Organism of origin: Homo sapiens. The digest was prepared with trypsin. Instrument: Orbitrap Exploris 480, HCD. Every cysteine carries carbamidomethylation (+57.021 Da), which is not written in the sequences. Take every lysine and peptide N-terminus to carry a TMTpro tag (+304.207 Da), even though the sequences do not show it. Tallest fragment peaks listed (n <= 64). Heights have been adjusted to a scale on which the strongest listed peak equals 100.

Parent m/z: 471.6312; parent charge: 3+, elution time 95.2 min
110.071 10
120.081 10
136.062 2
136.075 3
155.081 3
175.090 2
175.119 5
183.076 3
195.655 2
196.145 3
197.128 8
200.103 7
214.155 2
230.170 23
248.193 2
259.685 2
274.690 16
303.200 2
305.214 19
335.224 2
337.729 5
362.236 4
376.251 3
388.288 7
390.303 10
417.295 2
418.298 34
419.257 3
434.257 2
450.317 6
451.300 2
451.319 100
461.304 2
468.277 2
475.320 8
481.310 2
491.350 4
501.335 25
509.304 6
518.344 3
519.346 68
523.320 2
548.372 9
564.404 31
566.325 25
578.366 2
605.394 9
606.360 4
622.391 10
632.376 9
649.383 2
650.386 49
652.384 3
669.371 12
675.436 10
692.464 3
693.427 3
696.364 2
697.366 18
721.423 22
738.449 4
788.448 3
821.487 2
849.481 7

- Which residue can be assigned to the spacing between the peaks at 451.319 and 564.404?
  The gap comes to 113.085. The residue that fits is leucine or isoleucine (L/I), residue mass 113.084.

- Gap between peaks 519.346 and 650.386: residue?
  The residue mass of methionine (M) is 131.040, which matches the gap of 131.040.

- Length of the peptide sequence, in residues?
  Residue count: 7.

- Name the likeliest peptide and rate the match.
  LTMAQLK
Confidence: confident, 99%

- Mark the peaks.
  - 200.103: int. AQ
- 305.214: cleaved tag
- 390.303: a1
- 418.298: b1
- 451.319: y1
- 491.350: a2
- 501.335: b2-H2O
- 519.346: b2
- 564.404: y2
- 622.391: a3
- 632.376: b3-H2O
- 650.386: b3
- 675.436: y3-NH3
- 692.464: y3
- 693.427: a4
- 721.423: b4
- 821.487: a5
- 849.481: b5